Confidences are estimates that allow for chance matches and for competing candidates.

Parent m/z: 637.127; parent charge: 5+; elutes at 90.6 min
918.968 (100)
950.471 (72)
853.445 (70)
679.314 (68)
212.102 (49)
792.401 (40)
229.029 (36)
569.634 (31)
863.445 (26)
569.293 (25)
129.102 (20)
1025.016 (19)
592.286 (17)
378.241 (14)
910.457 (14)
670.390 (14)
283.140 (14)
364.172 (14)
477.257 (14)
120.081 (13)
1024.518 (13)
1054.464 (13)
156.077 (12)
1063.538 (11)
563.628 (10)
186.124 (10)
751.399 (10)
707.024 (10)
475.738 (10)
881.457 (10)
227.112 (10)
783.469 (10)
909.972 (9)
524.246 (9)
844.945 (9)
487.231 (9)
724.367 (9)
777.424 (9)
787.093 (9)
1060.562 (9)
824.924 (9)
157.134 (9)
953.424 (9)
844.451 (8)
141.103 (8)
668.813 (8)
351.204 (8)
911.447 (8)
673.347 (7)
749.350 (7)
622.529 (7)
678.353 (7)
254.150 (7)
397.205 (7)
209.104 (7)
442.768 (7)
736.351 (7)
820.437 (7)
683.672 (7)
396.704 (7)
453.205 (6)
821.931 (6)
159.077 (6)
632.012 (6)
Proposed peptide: [+57.0215]-KKVADALTNAVAHVDDMPNALSALSDLHAH
Match probability: 0.25
Close rivals: KK[+57.0215]VADALTNAVAHVDDMPNALSALSDLHAH - 0.20; KKVAD[+57.0215]ALTNAVAHVDDMPNALSALSDLHAH - 0.15; K[+57.0215]KVADALTNAVAHVDDMPNALSALSDLHAH - 0.10
Positional isomers that this scan does not fully resolve.
Precursor neutral mass: 3180.599 Da
Annotation, taking the likeliest candidate:
918.968 (100) b17 2+
950.471 (72) y9
853.445 (70) b16 2+
679.314 (68) y6
212.102 (49) int(PN)
792.401 (40) y7
229.029 (36) unknown
569.634 (31) unknown
863.445 (26) y8
569.293 (25) b16 3+
129.102 (20) unknown
1025.016 (19) b19 2+ iso1
592.286 (17) y5
378.241 (14) unknown
910.457 (14) b17-NH3 2+
670.390 (14) b6
283.140 (14) int(PNA)
364.172 (14) y3
477.257 (14) y4
120.081 (13) unknown
1024.518 (13) b19 2+
1054.464 (13) unknown
156.077 (12) y1
1063.538 (11) unknown
563.628 (10) unknown
186.124 (10) b1
751.399 (10) unknown
707.024 (10) b20 3+
475.738 (10) y9 2+
881.457 (10) unknown
227.112 (10) y2
783.469 (10) b7
909.972 (9) b17-H2O 2+
524.246 (9) unknown
844.945 (9) b16-NH3 2+
487.231 (9) unknown
724.367 (9) unknown
777.424 (9) unknown
787.093 (9) unknown
1060.562 (9) unknown
824.924 (9) unknown
157.134 (9) unknown
953.424 (9) unknown
844.451 (8) b16-H2O 2+
141.103 (8) unknown
668.813 (8) unknown
351.204 (8) unknown
911.447 (8) unknown
673.347 (7) y13 2+
749.350 (7) unknown
622.529 (7) unknown
678.353 (7) unknown
254.150 (7) unknown
397.205 (7) unknown
209.104 (7) y2-H2O
442.768 (7) b8 2+
736.351 (7) unknown
820.437 (7) unknown
683.672 (7) unknown
396.704 (7) y7 2+
453.205 (6) unknown
821.931 (6) unknown
159.077 (6) int(SA)
632.012 (6) unknown

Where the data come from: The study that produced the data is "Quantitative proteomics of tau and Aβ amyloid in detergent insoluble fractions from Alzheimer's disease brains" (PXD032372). The biological material was derived from Homo sapiens. Sample conditions: material: frontal cortex; clinical group: Alzheimer's disease. Proteins were subjected to digestion with Lys-N. For these measurements the instrument was Orbitrap Eclipse and fragmentation was done by HCD.